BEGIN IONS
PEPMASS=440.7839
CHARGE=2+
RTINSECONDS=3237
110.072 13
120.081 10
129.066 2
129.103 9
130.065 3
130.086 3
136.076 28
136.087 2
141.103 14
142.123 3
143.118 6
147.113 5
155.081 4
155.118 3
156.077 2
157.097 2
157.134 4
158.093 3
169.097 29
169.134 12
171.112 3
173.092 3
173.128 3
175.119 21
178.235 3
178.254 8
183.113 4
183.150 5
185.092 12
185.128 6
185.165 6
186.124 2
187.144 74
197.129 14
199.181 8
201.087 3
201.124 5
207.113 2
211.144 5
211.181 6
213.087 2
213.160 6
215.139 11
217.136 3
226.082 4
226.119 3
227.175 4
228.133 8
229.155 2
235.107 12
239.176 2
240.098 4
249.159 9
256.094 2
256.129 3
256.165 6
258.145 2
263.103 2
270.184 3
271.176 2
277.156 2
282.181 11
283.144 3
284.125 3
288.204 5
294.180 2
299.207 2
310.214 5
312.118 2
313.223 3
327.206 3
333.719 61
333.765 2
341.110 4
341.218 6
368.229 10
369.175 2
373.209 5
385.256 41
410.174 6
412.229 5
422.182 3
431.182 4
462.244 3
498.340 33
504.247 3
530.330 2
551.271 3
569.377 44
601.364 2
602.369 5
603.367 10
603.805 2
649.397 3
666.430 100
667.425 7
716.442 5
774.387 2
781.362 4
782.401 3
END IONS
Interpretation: TIPALPLR
Confidence: 0.99
Share of listed intensity explained: 58% | Precursor neutral mass: 879.553 Da | Residues whose order the peaks leave open: T1-I2
Fragment annotation: y1 at 175.119; y2 at 288.204; y3 at 385.256; y4 at 498.340; y5 at 569.377; y6 at 666.430; y6^2 at 333.719; b2 at 215.139; y1-17 at 158.093; y2-17 at 271.176; y3-17 at 368.229; y6-17 at 649.397; b2-18 at 197.129; b3-18 at 294.180; a2 at 187.144; internal PA-28 at 141.103; internal AL-28 at 157.134; internal PA at 169.097; internal IP-28 at 183.150; internal AL at 185.128; internal IP at 211.144; internal IPA at 282.181

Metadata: The sample originates from Moorella thermoacetica ATCC 39073. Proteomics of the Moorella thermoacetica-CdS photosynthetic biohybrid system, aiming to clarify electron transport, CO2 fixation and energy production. Sample conditions: strain: ATCC 39073. The sample was digested using trypsin. Spectra were recorded on Orbitrap Fusion Lumos using HCD fragmentation.